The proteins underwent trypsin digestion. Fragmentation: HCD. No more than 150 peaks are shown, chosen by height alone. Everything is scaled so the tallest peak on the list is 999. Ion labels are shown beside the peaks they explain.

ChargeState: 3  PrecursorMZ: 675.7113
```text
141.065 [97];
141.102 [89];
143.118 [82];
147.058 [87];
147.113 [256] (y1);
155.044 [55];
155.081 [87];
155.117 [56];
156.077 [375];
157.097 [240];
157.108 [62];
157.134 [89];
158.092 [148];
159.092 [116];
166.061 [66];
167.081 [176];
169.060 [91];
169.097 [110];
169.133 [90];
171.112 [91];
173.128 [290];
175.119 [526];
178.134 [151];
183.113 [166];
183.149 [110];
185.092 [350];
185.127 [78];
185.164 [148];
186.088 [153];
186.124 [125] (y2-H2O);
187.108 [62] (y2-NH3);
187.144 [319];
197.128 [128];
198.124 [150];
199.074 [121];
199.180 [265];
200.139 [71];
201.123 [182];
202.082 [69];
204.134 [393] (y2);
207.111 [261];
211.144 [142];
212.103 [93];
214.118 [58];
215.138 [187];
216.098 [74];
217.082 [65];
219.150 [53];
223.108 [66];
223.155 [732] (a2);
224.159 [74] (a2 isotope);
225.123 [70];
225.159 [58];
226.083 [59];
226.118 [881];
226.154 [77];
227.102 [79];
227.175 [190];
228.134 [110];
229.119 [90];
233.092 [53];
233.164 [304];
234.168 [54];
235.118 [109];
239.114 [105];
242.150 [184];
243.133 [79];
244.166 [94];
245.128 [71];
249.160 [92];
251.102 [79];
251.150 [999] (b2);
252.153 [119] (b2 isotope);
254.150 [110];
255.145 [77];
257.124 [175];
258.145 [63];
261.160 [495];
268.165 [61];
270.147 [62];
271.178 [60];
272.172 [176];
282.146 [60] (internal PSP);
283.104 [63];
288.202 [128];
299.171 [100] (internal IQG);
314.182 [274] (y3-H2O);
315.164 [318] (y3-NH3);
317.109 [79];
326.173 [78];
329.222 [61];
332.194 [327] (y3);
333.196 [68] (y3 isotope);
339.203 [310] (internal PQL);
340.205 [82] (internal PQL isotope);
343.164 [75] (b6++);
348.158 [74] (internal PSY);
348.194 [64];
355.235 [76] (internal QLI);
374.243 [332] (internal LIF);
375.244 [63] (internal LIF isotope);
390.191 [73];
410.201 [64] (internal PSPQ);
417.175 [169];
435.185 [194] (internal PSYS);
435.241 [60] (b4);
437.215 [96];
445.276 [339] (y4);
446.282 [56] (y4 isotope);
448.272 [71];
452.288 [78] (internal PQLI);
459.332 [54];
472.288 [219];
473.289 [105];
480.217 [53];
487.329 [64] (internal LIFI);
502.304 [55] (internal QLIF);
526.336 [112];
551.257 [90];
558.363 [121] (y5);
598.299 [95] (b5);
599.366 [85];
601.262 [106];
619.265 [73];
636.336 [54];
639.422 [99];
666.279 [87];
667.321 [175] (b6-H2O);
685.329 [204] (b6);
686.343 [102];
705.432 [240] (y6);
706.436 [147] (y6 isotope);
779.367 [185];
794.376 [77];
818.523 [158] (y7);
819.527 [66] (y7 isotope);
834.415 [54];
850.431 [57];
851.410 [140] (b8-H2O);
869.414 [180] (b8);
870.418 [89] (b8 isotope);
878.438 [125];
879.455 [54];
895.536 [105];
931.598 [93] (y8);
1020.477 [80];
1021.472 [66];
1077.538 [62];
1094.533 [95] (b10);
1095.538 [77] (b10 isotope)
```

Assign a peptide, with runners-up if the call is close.
HLPSYSPSPQLIFIIQGK (0.99)